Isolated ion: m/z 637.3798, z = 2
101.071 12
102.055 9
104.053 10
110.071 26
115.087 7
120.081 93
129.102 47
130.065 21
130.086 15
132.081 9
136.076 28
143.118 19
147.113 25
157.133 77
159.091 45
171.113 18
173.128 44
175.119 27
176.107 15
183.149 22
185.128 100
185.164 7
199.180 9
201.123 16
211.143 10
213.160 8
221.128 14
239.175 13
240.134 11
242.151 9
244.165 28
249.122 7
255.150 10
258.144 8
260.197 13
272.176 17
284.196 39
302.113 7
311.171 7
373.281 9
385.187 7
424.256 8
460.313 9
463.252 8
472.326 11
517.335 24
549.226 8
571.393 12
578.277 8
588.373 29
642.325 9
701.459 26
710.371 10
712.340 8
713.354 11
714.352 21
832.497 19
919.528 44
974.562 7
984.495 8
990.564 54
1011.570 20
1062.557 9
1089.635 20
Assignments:
147.113 y1 +K
260.197 y2 +L
373.281 y3 +L
460.313 y4 +S
517.335 y5 +G
588.373 y6 +A
701.459 y7 +L
832.497 y8 +M
919.528 y9 +S
990.564 y10 +A
1089.635 y11 +V
185.128 b2 +AL
284.196 b3 +V
129.102 y1-H2O
130.086 y1-NH3
424.256 b5-H2O
157.133 a2
143.118 internal-VA-CO
171.113 internal-VA
173.128 internal-SL-CO
185.164 internal-LV-CO
201.123 internal-SL
213.160 internal-LV
240.134 internal-VAS-H2O
242.151 internal-LAG
258.144 internal-VAS
104.053 M immonium
Peptide call: ALVASMLAGSLLK
Conf.: very strong, 99%
Competing matches: -
Formula: C57H104N14O16S
Precursor error: -2.0 ppm
Explained intensity: 54%
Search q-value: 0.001
Protein: Acyl-coenzyme A diphosphatase FITM2 (FITM2, Q8N6M3)
Taxon: Homo sapiens

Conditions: The sample derives from Homo sapiens. Sample details: strain: VCaP; material: prostate cancer cell line. Digested with trypsin. MS2 spectra: HCD, acquired on Q Exactive Plus.